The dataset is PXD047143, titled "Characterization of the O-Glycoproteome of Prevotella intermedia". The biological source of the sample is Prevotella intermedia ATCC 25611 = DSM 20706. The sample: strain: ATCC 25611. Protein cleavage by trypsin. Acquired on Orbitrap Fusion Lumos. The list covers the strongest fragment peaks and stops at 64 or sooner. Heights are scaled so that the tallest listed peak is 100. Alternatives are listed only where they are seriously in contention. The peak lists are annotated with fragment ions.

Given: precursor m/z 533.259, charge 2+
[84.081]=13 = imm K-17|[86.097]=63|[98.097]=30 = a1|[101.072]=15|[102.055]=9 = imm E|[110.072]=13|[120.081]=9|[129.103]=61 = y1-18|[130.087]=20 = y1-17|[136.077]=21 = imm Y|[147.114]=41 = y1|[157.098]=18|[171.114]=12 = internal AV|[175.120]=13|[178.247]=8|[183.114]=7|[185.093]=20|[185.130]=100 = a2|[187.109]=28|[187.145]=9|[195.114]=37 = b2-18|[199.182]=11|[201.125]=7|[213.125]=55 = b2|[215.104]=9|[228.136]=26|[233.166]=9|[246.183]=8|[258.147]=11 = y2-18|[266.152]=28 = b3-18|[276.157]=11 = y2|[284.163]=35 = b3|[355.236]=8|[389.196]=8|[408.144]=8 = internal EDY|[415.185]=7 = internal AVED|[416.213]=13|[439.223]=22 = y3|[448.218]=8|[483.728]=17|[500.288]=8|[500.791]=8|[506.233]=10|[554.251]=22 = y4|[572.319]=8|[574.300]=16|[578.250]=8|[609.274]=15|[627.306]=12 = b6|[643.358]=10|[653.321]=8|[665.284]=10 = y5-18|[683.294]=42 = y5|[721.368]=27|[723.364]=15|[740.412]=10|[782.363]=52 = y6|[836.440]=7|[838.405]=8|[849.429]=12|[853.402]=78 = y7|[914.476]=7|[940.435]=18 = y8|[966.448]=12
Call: [+26.0157]-VSAVEDYEK, probability 85%
PTMs: an acetaldehyde adduct on the N-terminus | Theoretical neutral mass: 1064.5026 Da | Neutral mass: 1064.503 Da